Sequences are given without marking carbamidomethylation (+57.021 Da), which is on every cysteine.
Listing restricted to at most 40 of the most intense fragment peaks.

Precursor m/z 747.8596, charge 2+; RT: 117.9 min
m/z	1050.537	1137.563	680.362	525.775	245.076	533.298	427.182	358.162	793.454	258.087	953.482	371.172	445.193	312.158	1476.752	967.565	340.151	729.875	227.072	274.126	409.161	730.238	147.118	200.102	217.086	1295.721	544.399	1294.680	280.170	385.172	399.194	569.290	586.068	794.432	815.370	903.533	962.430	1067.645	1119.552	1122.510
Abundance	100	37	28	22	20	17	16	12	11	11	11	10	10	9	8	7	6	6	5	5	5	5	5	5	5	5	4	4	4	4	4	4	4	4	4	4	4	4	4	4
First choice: EDISPCIFGSIEK
Certainty: 99%
Molecular formula: C65H103N15O23S
Monoisotopic mass: 1493.7072 Da
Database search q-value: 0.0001
Residues whose order the peaks leave open: E1-D2, G9-K13
Interpreted peaks:
217.086	a2
245.076	b2
274.126	CI internal
340.151	b3-H2O
358.162	b3
427.182	b4-H2O
445.193	b4
525.775	y9^2
533.298	y5
569.290	y10^2
680.362	y6
793.454	y7
815.370	b7
953.482	y8
962.430	b8
1050.537	y9
1119.552	y10-H2O
1137.563	y10

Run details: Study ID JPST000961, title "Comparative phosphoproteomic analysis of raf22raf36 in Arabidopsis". Sample: Arabidopsis thaliana. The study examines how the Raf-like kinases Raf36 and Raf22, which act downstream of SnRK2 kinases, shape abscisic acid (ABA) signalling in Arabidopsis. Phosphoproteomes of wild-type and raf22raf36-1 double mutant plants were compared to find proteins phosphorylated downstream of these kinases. Digestion enzyme: trypsin. Run on TripleTOF 5600.